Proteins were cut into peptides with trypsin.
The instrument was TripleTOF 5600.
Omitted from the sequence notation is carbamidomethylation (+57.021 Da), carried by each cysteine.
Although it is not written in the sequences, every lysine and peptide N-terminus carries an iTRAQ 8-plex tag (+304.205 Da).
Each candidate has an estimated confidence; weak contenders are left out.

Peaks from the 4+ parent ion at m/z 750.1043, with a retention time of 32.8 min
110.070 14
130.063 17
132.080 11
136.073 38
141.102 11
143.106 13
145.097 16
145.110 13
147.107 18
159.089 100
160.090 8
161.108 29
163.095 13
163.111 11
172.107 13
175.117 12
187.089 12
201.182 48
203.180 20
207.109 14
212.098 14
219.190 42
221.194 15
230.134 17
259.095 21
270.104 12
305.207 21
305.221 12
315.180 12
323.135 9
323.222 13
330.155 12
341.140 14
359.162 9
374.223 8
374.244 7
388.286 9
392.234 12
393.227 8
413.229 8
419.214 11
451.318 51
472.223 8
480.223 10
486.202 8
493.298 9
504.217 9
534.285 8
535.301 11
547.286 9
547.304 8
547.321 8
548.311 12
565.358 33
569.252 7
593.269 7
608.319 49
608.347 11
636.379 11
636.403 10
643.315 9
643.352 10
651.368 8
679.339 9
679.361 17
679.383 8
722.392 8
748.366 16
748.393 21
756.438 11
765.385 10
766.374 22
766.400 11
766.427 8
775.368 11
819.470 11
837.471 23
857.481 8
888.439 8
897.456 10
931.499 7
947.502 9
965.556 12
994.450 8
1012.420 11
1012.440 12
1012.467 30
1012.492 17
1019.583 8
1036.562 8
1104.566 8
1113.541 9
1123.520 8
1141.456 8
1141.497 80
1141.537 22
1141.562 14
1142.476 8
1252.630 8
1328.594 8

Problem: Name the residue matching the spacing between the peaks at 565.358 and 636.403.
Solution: Here the gap is 71.045, a match for alanine (A) with its residue mass of 71.037.

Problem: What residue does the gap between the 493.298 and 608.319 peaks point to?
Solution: gap=115.021; residue=aspartate (D); residue mass=115.027

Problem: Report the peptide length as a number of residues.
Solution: Length: 22 residues.

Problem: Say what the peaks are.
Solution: 451.318 y1+ | 565.358 y2+ | 636.403 y3+ | 837.471 y5+ | 1036.562 y7+ | 493.298 b2+ | 608.319 b3+ | 679.361 b4+ | 766.400 b5+ | 1012.467 b7+ | 1141.497 b8+ | 819.470 y5-H2O+ | 748.366 b5-H2O+ | 994.450 b7-H2O+ | 136.073 imm(Y) | 159.089 imm(W)

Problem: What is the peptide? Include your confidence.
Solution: STDASMDEWLEGTAYAQSNANK
Confidence: confident, 99%

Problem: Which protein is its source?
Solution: Translocon-associated protein subunit alpha (Ahy_B03g067769, A0A445A7P6), residues 236 to 257 (not unique: other genes encoding it, 1).